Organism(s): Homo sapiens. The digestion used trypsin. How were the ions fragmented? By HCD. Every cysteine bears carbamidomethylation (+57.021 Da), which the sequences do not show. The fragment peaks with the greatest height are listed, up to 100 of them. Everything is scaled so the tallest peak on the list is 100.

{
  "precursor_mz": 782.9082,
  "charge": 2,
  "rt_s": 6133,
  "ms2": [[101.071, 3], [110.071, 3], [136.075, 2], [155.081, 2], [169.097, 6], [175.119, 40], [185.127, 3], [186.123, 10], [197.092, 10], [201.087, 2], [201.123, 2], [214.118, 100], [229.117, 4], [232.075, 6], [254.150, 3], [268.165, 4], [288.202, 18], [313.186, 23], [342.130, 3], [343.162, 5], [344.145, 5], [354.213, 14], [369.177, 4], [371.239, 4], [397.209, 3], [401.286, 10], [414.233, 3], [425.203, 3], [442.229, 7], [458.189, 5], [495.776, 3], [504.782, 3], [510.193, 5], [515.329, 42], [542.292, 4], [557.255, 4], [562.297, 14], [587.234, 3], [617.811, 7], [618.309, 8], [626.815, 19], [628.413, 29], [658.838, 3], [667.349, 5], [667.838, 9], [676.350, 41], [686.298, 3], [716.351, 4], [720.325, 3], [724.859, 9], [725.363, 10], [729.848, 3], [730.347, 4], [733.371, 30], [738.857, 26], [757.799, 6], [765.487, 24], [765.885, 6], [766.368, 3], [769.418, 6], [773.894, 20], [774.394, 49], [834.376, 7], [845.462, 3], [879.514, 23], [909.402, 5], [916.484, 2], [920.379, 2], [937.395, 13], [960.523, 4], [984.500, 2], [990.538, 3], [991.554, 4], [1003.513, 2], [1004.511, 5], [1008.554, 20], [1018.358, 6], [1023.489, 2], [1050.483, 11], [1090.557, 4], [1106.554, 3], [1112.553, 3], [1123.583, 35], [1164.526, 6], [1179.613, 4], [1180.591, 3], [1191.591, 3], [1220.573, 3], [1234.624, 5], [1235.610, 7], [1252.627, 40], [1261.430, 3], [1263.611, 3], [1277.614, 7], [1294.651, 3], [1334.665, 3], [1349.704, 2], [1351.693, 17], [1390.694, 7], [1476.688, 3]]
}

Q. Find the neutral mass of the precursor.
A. Mass (neutral) 1563.802 Da, computed as (m/z − 1.00728) × 2.

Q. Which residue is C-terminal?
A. That is arginine (R).

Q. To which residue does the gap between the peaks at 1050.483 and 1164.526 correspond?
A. The spacing of 114.043 matches asparagine (N), whose residue mass is 114.043.

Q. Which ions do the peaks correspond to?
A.
| m/z | ion |
|---|---|
| 175.119 | y1 +R |
| 288.202 | y2 +I |
| 401.286 | y3 +I |
| 515.329 | y4 +N |
| 628.413 | y5 +I |
| 879.514 | y7 +NH |
| 1008.554 | y8 +E |
| 504.782 | y8^2 |
| 1123.583 | y9 +D |
| 562.297 | y9^2 |
| 1252.627 | y10 +E |
| 626.815 | y10^2 |
| 1351.693 | y11 +V |
| 676.350 | y11^2 |
| 733.371 | y12^2 +N |
| 214.118 | b2 +VN |
| 313.186 | b3 +V |
| 442.229 | b4 +E |
| 557.255 | b5 +D |
| 686.298 | b6 +E |
| 937.395 | b8 +NH |
| 1050.483 | b9 +I |
| 1164.526 | b10 +N |
| 1277.614 | b11 +I |
| 1390.694 | b12 +I |
| 990.538 | y8-H2O |
| 495.776 | y8-H2O^2 |
| 1106.554 | y9-NH3 |
| 1234.624 | y10-H2O |
| 1235.610 | y10-NH3 |
| 617.811 | y10-H2O^2 |
| 618.309 | y10-NH3^2 |
| 1334.665 | y11-NH3 |
| 667.349 | y11-H2O^2 |
| 667.838 | y11-NH3^2 |
| 724.859 | y12-NH3^2 |
| 197.092 | b2-NH3 |
| 425.203 | b4-NH3 |
| 920.379 | b8-NH3 |
| 186.123 | a2 |
| 414.233 | a4 |
| 909.402 | a8 |
| 773.894 | parent-H2O^2 |
| 774.394 | parent-NH3^2 |
| 201.123 | VE-CO internal |
| 229.117 | VE internal |
| 343.162 | NVE internal |
| 344.145 | VED internal |
| 458.189 | NVED internal |
| 110.071 | immonium H |
| 725.363 | y12-NH3^2+i |

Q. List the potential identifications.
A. VNVEDENHINIIR (near certain)

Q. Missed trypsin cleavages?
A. No site was missed.

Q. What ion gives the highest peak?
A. m/z: 214.118 | Ion: b2 | Description: the first 2 residues (VN), charge 1+

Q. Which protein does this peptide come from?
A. Carboxypeptidase B (CPB1, P15086), residues 30 to 42.

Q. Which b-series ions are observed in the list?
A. b2, b3, b4, b5, b6, b8, b9, b10, b11 and b12.